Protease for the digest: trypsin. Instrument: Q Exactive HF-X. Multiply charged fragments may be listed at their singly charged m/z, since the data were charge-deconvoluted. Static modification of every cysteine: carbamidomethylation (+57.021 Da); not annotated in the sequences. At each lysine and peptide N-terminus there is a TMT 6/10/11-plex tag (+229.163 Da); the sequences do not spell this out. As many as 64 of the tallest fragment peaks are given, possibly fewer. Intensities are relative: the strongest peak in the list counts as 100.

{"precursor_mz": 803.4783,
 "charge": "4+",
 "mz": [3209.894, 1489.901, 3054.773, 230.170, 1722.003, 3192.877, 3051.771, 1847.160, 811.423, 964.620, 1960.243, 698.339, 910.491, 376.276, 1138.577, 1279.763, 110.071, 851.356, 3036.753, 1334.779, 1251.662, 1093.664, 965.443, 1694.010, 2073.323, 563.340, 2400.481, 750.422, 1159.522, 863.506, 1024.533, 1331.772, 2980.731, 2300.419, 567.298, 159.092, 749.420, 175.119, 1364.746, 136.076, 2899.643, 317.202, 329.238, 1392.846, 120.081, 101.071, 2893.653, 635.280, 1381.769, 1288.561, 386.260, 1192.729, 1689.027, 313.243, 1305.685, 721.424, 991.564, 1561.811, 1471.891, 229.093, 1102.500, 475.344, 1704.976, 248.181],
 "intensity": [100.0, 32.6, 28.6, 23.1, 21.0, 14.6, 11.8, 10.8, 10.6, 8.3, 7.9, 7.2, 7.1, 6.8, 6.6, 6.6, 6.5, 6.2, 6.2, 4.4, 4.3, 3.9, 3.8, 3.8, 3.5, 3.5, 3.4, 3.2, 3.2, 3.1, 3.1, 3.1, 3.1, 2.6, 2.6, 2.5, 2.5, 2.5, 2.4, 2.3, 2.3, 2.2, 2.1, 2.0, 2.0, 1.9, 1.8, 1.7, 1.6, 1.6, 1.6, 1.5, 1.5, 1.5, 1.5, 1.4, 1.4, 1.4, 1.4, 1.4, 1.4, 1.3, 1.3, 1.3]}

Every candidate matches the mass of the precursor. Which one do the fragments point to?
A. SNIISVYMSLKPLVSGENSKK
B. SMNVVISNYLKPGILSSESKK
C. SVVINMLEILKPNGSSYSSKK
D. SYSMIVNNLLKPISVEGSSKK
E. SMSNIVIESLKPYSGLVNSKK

D fits best.

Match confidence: high
Peak labels:
136.076 → imm. Y
230.170 → whole tag
317.202 → b1
376.276 → y1
567.298 → b3
698.339 → b4
811.423 → b5
910.491 → b6
964.620 → y5
1024.533 → b7
1093.664 → y6
1138.577 → b8
1192.729 → y7
1251.662 → b9
1279.763 → y8
1364.746 → b10
1392.846 → y9
1471.891 → y10-H2O
1489.901 → y10
1694.010 → a11
1704.976 → b11-NH3
1722.003 → b11
1847.160 → y11
1960.243 → y12
2073.323 → y13
2400.481 → y16